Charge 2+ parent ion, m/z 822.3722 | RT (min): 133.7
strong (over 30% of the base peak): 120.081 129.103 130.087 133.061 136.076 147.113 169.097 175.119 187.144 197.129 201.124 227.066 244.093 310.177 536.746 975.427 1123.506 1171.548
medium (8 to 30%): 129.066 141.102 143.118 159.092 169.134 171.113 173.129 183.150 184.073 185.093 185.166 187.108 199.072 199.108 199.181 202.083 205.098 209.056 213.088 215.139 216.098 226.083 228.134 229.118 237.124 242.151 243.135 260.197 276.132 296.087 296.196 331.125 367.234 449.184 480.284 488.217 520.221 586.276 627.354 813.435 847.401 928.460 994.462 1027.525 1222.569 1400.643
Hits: {"DQSGNDVDWFAVYK": 0.99}
PTMs: none
Matched intensity: 41%
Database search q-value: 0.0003
From protein: Deoxyribonuclease-2 (nuc-1, Q17778)
Protein's organism: Caenorhabditis elegans
Precursor neutral mass: 1642.730 Da
Order not fixed by the main ion series: D1-Q2, G4-D6, A11-V12
Fragment assignments: 120.08 [imm F]; 129.10 [y1-H2O]; 130.09 [y1-NH3]; 136.08 [imm Y]; 147.11 [y1]; 159.09 [imm W]; 216.10 [a2]; 226.08 [b2-H2O]; 227.07 [b2-NH3]; 244.09 [b2]; 310.18 [y2]; 331.13 [b3]; 449.18 [internal DWF]; 480.28 [y4]; 520.22 [internal DWFA]; 627.35 [y5]; 813.44 [y6]; 928.46 [y7]; 1027.53 [y8]; 1400.64 [y12]
Looks chimeric with: GFAFVEFSEEAGAQR [z=2] - 175.12 [y1]; 205.10 [b2]; 276.13 [b3]; 994.46 [y9]; 1123.51 [y10]; 1222.57 [y11]

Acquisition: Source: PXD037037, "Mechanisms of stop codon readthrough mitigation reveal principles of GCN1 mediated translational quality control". The study's record names Caenorhabditis elegans and Homo sapiens. The peptides come from proteins digested with trypsin. Mass spectrometer: Q Exactive HF. Fragmentation method: HCD.